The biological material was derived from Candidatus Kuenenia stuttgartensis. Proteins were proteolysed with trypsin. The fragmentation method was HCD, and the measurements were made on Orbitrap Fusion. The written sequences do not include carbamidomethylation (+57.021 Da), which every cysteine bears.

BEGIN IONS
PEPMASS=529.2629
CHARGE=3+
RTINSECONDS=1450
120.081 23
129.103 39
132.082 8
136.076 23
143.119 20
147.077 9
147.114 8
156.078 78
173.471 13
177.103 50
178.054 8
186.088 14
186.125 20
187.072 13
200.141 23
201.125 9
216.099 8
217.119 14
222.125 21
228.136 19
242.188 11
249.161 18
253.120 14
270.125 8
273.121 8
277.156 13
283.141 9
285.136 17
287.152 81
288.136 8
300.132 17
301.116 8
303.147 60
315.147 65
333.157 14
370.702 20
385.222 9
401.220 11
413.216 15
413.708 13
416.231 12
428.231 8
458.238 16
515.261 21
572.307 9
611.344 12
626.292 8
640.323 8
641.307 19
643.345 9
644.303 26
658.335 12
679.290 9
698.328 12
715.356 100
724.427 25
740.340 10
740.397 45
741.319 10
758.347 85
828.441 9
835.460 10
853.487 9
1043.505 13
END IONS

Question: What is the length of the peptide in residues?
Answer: It contains 16 residues.

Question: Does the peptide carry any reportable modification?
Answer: None to report.

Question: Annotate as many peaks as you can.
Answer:
| m/z | ion |
|---|---|
| 156.078 | y1 +H |
| 303.147 | y2 +F |
| 416.231 | y3 +I |
| 658.335 | y5 +QN |
| 715.356 | y6 +G |
| 828.441 | y7 +L |
| 186.125 | b2 +GK |
| 458.238 | b6 |
| 515.261 | b7 +G |
| 644.303 | b8 +E |
| 758.347 | b9 +N |
| 285.136 | y2-H2O |
| 641.307 | y5-NH3 |
| 698.328 | y6-NH3 |
| 626.292 | b8-H2O |
| 740.340 | b9-H2O |
| 741.319 | b9-NH3 |
| 186.088 | internal GAG |
| 216.099 | internal SGA |
| 273.121 | internal GSGA |
| 300.132 | internal GQN |
| 301.116 | internal GEN |
| 413.216 | internal NLGQ |
| 120.081 | F immonium |

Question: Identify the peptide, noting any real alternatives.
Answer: GKGSGAGENLGQNIFH [99%]

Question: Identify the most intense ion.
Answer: m/z 715.356 is labelled y6, which refers to the last 6 residues (GQNIFH), charge 1+.